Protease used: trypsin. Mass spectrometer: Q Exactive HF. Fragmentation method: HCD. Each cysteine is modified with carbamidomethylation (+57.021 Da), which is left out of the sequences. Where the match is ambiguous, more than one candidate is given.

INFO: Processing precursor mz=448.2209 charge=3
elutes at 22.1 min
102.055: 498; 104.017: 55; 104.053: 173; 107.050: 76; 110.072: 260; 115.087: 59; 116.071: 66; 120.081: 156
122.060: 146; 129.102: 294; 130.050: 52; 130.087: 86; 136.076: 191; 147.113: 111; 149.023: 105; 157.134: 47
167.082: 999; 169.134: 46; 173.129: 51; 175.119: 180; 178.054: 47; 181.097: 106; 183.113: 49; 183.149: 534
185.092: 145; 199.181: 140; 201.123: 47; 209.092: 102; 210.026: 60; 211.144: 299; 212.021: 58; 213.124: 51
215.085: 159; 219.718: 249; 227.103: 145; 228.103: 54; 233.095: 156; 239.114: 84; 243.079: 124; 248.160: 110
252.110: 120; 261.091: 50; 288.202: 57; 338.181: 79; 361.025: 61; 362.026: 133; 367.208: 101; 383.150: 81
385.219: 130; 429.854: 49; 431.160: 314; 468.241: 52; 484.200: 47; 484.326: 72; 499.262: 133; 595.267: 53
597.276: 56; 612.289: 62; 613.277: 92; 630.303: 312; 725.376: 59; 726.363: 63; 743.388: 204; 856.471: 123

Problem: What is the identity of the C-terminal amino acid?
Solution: It is lysine (K).

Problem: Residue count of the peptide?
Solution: 11 amino acid residues.

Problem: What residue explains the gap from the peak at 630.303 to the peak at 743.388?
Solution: Measured gap 113.085 versus residue mass 113.084: a match to leucine or isoleucine (L/I).

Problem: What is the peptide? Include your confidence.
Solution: EMEPLIMNHTK (confidence 0.99)

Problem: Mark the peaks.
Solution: y_1 +K 147.113 | y_2 +T 248.160 | y_3 +H 385.219 | y_4 +N 499.262 | y_5 +M 630.303 | y_6 +I 743.388 | y_7 +L 856.471 | b_2 +EM 261.091 | y_1-H2O 129.102 | y_1-NH3 130.087 | y_2-NH3++ 116.071 | y_3-H2O 367.208 | y_5-H2O 612.289 | y_5-NH3 613.277 | y_6-H2O 725.376 | y_6-NH3 726.363 | b_2-H2O 243.079 | a_1 102.055 | a_2 233.095 | internal-MNH 383.150 | internal-MNHT 484.200 | Imm-M 104.053 | Imm-H 110.072

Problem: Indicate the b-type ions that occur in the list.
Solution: b2.